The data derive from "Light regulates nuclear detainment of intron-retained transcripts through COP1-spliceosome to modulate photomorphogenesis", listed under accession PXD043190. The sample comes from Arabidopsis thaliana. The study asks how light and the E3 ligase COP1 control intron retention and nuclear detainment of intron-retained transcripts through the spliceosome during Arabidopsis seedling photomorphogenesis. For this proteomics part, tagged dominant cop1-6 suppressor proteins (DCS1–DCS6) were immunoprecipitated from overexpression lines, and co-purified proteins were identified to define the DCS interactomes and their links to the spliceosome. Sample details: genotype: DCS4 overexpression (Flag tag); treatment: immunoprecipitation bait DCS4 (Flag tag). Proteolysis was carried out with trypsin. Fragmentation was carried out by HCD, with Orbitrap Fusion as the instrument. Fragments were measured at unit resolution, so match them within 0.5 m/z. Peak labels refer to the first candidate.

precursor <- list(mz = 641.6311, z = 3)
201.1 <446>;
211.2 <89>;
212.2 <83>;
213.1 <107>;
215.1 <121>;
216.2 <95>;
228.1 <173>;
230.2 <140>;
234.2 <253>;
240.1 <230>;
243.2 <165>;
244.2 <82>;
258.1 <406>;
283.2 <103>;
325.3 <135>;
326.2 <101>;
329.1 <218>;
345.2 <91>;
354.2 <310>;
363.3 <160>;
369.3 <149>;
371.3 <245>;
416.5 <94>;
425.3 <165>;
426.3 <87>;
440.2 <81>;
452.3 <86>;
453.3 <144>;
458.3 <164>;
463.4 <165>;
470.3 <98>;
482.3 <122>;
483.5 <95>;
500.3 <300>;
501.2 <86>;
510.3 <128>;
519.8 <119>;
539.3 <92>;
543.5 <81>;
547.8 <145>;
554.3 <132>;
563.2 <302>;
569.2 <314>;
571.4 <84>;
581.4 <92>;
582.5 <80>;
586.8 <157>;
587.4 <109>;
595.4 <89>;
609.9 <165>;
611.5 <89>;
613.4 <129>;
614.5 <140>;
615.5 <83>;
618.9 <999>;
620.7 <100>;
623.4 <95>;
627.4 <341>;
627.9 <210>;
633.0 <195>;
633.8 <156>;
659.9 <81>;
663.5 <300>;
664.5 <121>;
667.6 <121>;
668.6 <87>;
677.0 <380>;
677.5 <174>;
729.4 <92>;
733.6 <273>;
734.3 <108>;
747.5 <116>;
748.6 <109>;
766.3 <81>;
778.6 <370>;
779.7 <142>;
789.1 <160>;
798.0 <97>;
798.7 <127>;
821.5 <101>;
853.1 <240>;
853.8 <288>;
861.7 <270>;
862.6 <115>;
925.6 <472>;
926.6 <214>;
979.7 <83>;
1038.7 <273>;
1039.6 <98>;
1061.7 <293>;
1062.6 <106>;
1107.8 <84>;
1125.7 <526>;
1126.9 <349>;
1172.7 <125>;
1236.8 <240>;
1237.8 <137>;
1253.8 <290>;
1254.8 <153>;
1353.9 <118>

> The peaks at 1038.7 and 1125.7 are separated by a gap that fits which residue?
Peak-to-peak difference 87.0; matches serine (S), residue mass 87.0.

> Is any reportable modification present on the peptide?
The answer is yes: oxidation on M10.

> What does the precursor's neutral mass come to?
Neutral mass = 3 × (m/z − 1.00728) = 1921.871 Da.

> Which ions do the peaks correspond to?
234.2 → y2
363.3 → y3
663.5 → y5
778.6 → y6
925.6 → y7
463.4 → y7++
1038.7 → y8
1125.7 → y9
563.2 → y9++
1253.8 → y10
627.4 → y10++
677.0 → y11++
733.6 → y12++
798.0 → y13++
458.3 → b4
571.4 → b5
543.5 → a5
664.5 → y5 M+1
779.7 → y6 M+1
1039.6 → y8 M+1
1126.9 → y9 M+1
1254.8 → y10 M+1

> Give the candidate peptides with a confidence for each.
AEQELVQSLM(ox)DYHESK
How sure: 0.99
Competing matches: none